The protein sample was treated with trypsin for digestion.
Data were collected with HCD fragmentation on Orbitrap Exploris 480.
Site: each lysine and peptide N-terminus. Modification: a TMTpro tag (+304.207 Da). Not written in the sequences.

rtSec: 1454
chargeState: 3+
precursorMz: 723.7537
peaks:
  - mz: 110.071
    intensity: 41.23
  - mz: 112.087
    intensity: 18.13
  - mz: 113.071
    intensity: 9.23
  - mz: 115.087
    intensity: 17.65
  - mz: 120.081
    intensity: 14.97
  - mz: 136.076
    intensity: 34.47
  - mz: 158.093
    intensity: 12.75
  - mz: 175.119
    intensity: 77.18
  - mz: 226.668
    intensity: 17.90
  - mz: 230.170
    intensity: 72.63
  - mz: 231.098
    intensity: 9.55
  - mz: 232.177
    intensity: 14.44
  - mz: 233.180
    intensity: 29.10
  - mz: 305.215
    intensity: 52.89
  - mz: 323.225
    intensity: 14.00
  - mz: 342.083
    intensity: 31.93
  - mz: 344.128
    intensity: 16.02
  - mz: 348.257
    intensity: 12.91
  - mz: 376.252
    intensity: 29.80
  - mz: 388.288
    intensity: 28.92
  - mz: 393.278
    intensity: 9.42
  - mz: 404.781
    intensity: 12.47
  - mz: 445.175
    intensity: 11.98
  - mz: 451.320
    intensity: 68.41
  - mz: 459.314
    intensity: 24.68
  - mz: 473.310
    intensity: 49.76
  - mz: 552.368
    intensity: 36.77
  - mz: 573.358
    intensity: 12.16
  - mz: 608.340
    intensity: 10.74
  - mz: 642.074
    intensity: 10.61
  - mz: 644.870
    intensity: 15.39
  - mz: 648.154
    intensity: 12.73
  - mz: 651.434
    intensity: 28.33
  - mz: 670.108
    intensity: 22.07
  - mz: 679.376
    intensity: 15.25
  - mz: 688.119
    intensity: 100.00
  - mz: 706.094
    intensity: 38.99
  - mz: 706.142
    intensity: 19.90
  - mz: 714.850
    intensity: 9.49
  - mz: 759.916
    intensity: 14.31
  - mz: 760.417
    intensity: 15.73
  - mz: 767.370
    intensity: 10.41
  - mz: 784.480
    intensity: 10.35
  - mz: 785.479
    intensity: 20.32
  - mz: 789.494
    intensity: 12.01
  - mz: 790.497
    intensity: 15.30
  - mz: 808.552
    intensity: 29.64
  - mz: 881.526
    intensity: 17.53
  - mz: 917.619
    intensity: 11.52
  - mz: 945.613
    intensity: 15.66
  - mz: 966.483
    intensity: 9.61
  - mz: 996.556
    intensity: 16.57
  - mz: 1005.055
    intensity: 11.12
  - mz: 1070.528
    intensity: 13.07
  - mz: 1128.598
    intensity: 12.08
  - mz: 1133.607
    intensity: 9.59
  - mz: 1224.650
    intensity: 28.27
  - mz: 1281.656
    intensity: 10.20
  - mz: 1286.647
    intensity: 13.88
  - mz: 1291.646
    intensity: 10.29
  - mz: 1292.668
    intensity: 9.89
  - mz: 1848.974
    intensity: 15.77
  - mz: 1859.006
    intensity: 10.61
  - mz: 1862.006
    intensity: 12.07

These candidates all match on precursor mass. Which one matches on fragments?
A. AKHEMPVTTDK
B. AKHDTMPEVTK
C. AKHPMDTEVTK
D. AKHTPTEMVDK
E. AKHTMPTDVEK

C, that is, AKHPMDTEVTK.

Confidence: 99%
Peak annotations: immonium H 110.07; tag ion 305.22; int(PMD) 344.13; a1 348.26; b1 376.25; b2²⁺ 404.78; int(PMDT) 445.18; y1 451.32; b3²⁺ 473.31; y2 552.37; b6²⁺ 644.87; y3 651.43; b8²⁺ 759.92; b8²⁺ isotope 760.42; b2 808.55; y5 881.53; a3 917.62; b3 945.61; y6 996.56; y8 1224.65